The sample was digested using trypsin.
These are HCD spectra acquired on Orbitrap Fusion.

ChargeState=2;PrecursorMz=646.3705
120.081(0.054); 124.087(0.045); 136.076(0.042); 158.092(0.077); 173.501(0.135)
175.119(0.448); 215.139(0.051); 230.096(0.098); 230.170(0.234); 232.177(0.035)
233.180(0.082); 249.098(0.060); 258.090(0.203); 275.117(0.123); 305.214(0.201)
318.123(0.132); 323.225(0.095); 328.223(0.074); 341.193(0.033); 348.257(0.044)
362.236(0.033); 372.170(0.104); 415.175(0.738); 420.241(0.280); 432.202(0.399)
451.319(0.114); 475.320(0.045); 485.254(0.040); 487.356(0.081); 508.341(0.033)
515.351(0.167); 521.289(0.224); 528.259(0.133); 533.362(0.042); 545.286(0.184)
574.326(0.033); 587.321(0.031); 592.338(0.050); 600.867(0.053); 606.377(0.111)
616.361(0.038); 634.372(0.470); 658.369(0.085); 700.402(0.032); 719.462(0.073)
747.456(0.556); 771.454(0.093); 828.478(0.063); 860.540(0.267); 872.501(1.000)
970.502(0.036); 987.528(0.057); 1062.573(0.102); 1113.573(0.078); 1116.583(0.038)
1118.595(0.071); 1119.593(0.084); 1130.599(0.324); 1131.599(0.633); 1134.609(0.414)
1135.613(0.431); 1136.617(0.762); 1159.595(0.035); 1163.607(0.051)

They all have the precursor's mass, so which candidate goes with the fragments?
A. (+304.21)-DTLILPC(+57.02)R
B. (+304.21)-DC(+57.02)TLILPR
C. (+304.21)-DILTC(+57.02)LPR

The answer is A.

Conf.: 99%
Explained peaks:
y1	175.119
y3	432.202
y4	545.286
y5	658.369
y6	771.454
y7	872.501
b1	420.241
b2	521.289
b3	634.372
b4	747.456
b5	860.540
y1-NH3	158.092
y2-NH3	318.123
y3-NH3	415.175
y4-NH3	528.259
b3-H2O	616.361
a3	606.377
a4	719.462
int TL	215.139
int PC(+57.02)-CO	230.096
int PC(+57.02)	258.090
int TLI	328.223
tag ion	305.214